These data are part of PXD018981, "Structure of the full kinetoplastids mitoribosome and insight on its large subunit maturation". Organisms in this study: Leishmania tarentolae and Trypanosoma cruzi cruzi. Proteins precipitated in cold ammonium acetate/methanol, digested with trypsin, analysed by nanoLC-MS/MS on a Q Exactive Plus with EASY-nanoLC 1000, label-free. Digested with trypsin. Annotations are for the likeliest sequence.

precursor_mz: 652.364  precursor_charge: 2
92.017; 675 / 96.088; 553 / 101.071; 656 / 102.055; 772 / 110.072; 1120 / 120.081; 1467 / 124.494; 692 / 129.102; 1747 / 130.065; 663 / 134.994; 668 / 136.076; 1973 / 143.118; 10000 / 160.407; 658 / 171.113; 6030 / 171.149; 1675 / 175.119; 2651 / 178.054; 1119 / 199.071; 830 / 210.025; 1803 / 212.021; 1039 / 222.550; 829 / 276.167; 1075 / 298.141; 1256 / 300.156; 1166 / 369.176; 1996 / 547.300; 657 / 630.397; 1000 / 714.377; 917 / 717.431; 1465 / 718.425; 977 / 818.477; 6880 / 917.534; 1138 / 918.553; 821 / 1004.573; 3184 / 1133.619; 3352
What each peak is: 175.119 [y1] | 276.167 [y2] | 630.397 [y5] | 717.431 [y6] | 818.477 [y7] | 917.534 [y8] | 1004.573 [y9] | 1133.619 [y10] | 171.113 [b2] | 300.156 [b3] | 369.176 [b4-H2O] | 143.118 [a2] | 101.071 [Q immonium] | 102.055 [E immonium]
Candidate: AVESVTSQLLTR
Assignment confidence: confident
Theoretical neutral mass: 1302.7143 Da
Matched intensity: 65%
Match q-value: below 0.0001
Protein match: Small ribosomal subunit protein uS10 (LtaPh_2810900, A0A640KKL0)
Stretches of unproven order: A1-V2, Q8-L10